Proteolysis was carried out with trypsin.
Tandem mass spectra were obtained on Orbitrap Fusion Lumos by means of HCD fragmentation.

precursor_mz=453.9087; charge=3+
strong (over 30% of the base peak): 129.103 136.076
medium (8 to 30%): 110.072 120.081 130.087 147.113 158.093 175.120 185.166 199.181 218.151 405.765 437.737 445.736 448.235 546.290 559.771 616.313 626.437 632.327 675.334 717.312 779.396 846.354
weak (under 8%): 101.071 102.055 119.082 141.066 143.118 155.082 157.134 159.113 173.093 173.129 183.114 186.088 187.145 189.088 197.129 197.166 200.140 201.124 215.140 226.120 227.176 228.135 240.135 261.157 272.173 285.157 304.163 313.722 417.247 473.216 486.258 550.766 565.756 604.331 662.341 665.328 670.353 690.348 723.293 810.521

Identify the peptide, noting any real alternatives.
KLEDAKEELER [0.99]

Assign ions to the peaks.
y1+ +R (175.120), y2+ +E (304.163), y3+ +L (417.247), y4+ +E (546.290), y5+ +E (675.334), y7++ +AK (437.737), y9++ +ED (559.771), y10++ +L (616.313), b4+ (486.258), y1-NH3+ (158.093), y9-H2O++ (550.766), parent-NH3+++ (448.235), imm E (102.055)

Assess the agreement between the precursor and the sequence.
The mass error is +0.1 ppm, as the calculated m/z is 453.9087.

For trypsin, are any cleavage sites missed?
Yes, 2; the enzyme did not cut after K1 and K6.

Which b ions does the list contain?
b4.

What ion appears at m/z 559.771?
The ion at m/z 559.771 is y9++, corresponding to the last 9 residues (EDAKEELER), charge 2+.